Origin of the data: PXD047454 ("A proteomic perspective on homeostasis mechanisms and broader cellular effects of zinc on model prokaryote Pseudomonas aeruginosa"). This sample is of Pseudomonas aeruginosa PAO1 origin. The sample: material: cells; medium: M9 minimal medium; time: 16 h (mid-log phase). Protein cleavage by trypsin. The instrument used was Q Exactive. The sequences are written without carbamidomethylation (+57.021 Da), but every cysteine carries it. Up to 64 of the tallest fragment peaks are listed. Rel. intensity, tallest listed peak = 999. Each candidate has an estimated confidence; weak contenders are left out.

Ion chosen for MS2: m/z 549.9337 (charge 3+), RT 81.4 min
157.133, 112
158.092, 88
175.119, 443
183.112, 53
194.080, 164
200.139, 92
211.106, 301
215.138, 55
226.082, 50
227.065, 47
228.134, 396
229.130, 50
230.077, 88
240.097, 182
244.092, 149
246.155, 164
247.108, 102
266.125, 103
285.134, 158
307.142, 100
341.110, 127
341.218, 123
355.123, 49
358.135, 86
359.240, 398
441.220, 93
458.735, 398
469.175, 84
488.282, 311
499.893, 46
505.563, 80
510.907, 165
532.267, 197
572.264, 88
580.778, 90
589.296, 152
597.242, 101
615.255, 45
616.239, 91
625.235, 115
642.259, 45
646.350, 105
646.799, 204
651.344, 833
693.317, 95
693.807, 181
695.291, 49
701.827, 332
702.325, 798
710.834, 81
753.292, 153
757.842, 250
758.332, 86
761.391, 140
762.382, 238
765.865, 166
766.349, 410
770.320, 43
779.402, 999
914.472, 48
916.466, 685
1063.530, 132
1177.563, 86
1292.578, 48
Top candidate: VQQDNFHQYELAR (prob. 99%)
Elemental formula: C72H106N22O23; Precursor mass error: -0.5 ppm; Bond coverage: 11 of 12; From protein: Probable aldehyde dehydrogenase (PA2378, Q9I1A1); Residues: 696-708; Measured neutral mass: 1646.779 Da; Order taken from the database: V1-Q2
Identified fragments:
157.133, 112 (?)
158.092, 88 (y1-NH3)
175.119, 443 (y1)
183.112, 53 (?)
194.080, 164 (?)
200.139, 92 (a2)
211.106, 301 (b2-NH3)
215.138, 55 (?)
226.082, 50 (?)
227.065, 47 (?)
228.134, 396 (b2)
229.130, 50 (y2-NH3)
230.077, 88 (internal DN)
240.097, 182 (?)
244.092, 149 (internal QD)
246.155, 164 (y2)
247.108, 102 (?)
266.125, 103 (internal HQ)
285.134, 158 (internal FH)
307.142, 100 (?)
341.110, 127 (?)
341.218, 123 (?)
355.123, 49 (?)
358.135, 86 (internal QDN)
359.240, 398 (y3)
441.220, 93 (?)
458.735, 398 (y7²⁺)
469.175, 84 (?)
488.282, 311 (y4)
499.893, 46 (?)
505.563, 80 (?)
510.907, 165 (?)
532.267, 197 (y8²⁺)
572.264, 88 (?)
580.778, 90 (y9-NH3²⁺)
589.296, 152 (y9²⁺)
597.242, 101 (?)
615.255, 45 (?)
616.239, 91 (?)
625.235, 115 (?)
642.259, 45 (?)
646.350, 105 (?)
646.799, 204 (y10²⁺)
651.344, 833 (y5)
693.317, 95 (?)
693.807, 181 (?)
695.291, 49 (?)
701.827, 332 (b11²⁺)
702.325, 798 (y11-NH3²⁺)
710.834, 81 (y11²⁺)
753.292, 153 (?)
757.842, 250 (?)
758.332, 86 (?)
761.391, 140 (y6-H2O)
762.382, 238 (y6-NH3)
765.865, 166 (?)
766.349, 410 (y12-NH3²⁺)
770.320, 43 (?)
779.402, 999 (y6)
914.472, 48 (?)
916.466, 685 (y7)
1063.530, 132 (y8)
1177.563, 86 (y9)
1292.578, 48 (?)